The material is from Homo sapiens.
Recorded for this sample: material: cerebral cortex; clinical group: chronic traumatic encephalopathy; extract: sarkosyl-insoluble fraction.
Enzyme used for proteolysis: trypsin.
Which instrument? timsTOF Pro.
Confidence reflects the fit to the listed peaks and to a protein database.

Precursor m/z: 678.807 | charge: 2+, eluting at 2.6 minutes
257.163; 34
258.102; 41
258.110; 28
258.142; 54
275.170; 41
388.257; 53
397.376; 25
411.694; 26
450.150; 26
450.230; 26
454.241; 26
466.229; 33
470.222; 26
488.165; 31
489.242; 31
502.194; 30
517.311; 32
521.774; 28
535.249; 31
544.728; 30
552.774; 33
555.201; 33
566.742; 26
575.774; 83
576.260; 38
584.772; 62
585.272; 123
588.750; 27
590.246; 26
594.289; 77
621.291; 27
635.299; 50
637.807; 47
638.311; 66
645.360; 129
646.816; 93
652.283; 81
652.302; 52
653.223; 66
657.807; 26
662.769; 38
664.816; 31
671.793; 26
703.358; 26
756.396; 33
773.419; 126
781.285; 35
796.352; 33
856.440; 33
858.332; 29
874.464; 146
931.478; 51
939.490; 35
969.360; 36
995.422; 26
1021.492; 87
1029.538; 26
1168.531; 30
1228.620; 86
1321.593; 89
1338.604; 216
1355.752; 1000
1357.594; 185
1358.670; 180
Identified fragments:
y2	275.170
y3	388.257
y5	645.360
y6	773.419
y7	874.464
y8	1021.492
y9	1168.531
y9^2	584.772
y10^2	635.299
b8	969.360
y2-H2O	257.163
y2-NH3	258.142
y6-NH3	756.396
y7-H2O	856.440
y9-CH4SO^2	552.774
y9-H2O^2	575.774
y9-NH3^2	576.260
prec-CH4SO^2	646.816
ID: STM[+15.9949]M[+15.9949]TQEQIQK
Match confidence: 0.99
Monoisotopic mass: 1355.6061 Da | Intensity explained: 26% | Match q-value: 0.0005 | From protein: Unconventional myosin-VI (MYO6, Q9UM54) | Precursor neutral mass: 1355.599 Da | Residues whose order the peaks leave open: E7-Q8, Q10-K11